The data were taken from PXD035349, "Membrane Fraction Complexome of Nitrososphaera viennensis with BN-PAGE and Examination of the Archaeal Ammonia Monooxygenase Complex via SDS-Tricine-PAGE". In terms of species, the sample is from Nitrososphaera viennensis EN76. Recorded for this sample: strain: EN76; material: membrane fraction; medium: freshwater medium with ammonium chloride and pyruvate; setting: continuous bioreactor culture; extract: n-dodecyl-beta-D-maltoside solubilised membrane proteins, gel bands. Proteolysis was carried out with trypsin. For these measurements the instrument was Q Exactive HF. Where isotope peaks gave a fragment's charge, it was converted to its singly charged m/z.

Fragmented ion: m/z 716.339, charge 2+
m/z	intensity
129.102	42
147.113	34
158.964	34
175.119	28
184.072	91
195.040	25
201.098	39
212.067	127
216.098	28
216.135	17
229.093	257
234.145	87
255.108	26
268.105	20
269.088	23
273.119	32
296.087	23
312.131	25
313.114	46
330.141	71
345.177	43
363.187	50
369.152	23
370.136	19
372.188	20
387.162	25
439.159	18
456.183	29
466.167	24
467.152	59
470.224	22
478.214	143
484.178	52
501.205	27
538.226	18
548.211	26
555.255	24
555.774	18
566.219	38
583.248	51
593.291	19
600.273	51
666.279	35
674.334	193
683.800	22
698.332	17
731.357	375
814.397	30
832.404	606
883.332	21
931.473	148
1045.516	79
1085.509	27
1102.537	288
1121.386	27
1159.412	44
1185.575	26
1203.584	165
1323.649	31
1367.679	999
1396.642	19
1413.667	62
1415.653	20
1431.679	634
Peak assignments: 129.102 -> y1-H2O; 147.113 -> y1; 201.098 -> a2; 212.067 -> b2-NH3; 216.098 -> int. NT; 216.135 -> y2-H2O; 229.093 -> b2; 234.145 -> y2; 255.108 -> int. NTG-H2O; 273.119 -> int. NTG; 312.131 -> b3-H2O; 313.114 -> b3-NH3; 330.141 -> b3; 345.177 -> y3-H2O; 363.187 -> y3; 369.152 -> b4-H2O; 370.136 -> b4-NH3; 372.188 -> int. TGNV; 387.162 -> b4; 478.214 -> y4; 484.178 -> b5-NH3; 501.205 -> b5; 583.248 -> b6-NH3; 593.291 -> y12-H2O^2; 600.273 -> b6; 674.334 -> y6; 731.357 -> y7; 814.397 -> y8-H2O; 832.404 -> y8; 931.473 -> y9; 1045.516 -> y10; 1085.509 -> y11-NH3; 1102.537 -> y11; 1185.575 -> y12-H2O; 1203.584 -> y12; 1431.679 -> p
Leading candidate: NNTGNVTGPVDESK
Reliability: firm
Monoisotopic mass: 1430.6638 Da; Matched intensity: 68%; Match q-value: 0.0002; From protein: Blue (Type 1) copper domain-containing protein (NVIE_029580, A0A060HUZ2); Residues: 56-69; Order taken from the database: P9-V10